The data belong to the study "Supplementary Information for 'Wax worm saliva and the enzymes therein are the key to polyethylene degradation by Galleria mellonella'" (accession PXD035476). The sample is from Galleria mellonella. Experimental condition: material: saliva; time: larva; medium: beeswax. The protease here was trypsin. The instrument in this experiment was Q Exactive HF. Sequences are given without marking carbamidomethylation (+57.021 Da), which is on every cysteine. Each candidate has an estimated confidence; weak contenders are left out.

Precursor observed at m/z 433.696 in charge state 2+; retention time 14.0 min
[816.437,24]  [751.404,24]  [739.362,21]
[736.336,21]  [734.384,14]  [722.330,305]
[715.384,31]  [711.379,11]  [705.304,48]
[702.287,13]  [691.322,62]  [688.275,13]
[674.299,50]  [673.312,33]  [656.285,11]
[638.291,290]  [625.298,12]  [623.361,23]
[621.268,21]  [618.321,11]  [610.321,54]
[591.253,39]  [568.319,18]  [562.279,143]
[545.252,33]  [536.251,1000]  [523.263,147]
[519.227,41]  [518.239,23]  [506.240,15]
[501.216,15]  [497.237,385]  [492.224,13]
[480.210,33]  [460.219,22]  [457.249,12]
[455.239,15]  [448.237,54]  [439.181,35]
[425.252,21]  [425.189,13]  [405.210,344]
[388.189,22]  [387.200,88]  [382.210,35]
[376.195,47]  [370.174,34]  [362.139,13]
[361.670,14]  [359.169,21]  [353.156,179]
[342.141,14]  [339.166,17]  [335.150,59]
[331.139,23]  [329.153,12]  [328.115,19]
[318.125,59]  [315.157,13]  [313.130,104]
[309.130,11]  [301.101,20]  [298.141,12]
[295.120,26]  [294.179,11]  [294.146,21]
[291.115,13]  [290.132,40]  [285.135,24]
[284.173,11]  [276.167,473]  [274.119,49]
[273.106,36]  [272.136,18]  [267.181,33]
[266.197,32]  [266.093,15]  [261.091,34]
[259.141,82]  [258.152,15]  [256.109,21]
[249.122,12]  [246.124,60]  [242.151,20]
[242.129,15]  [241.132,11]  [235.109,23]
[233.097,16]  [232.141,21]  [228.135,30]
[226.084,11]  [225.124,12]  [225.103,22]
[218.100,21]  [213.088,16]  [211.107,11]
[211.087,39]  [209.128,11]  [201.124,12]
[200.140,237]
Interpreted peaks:
276.167 y2
405.210 y3
536.251 y4
722.330 y5
361.670 y5^2+
331.139 b3
259.141 y2-NH3
387.200 y3-H2O
518.239 y4-H2O
519.227 y4-NH3
705.304 y5-NH3
353.156 y5-NH3^2+
313.130 b3-H2O
233.097 int. ME-CO
246.124 int. SW-CO
256.109 int. SW-H2O
261.091 int. ME
274.119 int. SW
362.139 int. MET
Call: GSWMETR (strong, 95%)
Modifications: none; Chemical formula: C36H55N11O12S; Bonds covered: 4 of 6; Order taken from the database: G1-S2, T6-R7